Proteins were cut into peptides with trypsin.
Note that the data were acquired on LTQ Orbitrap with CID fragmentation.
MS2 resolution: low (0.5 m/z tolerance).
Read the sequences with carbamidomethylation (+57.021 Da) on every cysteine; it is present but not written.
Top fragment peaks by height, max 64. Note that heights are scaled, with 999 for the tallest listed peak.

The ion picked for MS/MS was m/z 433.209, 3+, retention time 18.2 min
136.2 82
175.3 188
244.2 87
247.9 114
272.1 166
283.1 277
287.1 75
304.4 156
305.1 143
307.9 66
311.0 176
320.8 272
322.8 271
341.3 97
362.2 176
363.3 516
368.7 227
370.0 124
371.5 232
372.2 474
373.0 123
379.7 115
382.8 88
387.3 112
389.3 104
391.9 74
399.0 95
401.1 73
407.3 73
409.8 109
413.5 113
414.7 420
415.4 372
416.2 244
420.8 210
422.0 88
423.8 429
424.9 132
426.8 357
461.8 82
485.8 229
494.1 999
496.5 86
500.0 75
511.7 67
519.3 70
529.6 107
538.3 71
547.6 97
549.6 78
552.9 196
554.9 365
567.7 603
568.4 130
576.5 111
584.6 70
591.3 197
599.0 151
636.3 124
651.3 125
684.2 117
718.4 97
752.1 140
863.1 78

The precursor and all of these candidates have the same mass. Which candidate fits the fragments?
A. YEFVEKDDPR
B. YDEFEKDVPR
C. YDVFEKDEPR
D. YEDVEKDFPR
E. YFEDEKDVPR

Final answer: E, YFEDEKDVPR.

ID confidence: very strong
Peak labels: 494.1 (y8++) | 567.7 (y9++) | 363.3 (y6-H2O++) | 372.2 (y6++) | 554.9 (b4) | 283.1 (a2) | 311.0 (b2) | 272.1 (y2) | 684.2 (b5) | 307.9 (y5++)